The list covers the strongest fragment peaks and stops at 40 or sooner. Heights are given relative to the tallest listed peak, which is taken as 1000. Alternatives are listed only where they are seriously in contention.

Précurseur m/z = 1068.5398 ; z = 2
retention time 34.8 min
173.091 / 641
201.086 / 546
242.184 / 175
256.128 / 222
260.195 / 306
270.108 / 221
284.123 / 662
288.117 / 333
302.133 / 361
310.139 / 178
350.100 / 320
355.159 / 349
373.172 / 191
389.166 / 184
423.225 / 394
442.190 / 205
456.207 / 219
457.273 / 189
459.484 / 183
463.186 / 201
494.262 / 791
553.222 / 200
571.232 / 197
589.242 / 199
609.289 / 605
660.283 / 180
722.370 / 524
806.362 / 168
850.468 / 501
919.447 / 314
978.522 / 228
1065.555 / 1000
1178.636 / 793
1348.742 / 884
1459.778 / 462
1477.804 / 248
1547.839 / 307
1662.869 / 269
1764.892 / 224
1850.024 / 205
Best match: AETATDAQGLLSQKLDAM[Dioxidation]LK
Probability: 90%
Mods: dioxidation on M18; Calculated mass: 2135.0780 Da; Bond coverage: 16 of 19; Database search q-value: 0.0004; Taxon: Flavobacterium johnsoniae; Measured neutral mass: 2135.065 Da; Order not shown by the fragments: A1-E2, G9-L10, L19-K20
Matched peaks: y2 (260.20), y3 (423.23), y4 (494.26), y5 (609.29), y6 (722.37), y7 (850.47), y8 (978.52), y9 (1065.56), y10 (1178.64), y12 (1348.74), y14 (1547.84), y15 (1662.87), b2 (201.09), b3 (302.13), b4 (373.17), b6 (589.24), b7 (660.28), y2-H2O (242.18), y13-NH3 (1459.78), b3-H2O (284.12), b4-H2O (355.16), b5-H2O (456.21), b6-H2O (571.23), a2 (173.09), int(ATD-H2O) (270.11), int(ATD) (288.12), int(DAM[Dioxidation]) (350.10), int(TATD) (389.17), int(LSQK) (457.27), int(LDAM[Dioxidation]) (463.19)

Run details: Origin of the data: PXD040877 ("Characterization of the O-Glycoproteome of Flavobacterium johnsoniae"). Organism of origin: Flavobacterium johnsoniae UW101. Sample details: strain: UW101; material: soluble fraction; extract: SDS-PAGE gel bands, trypsin digest. Digestion protease: trypsin. The mass spectrometer was Orbitrap Fusion Lumos.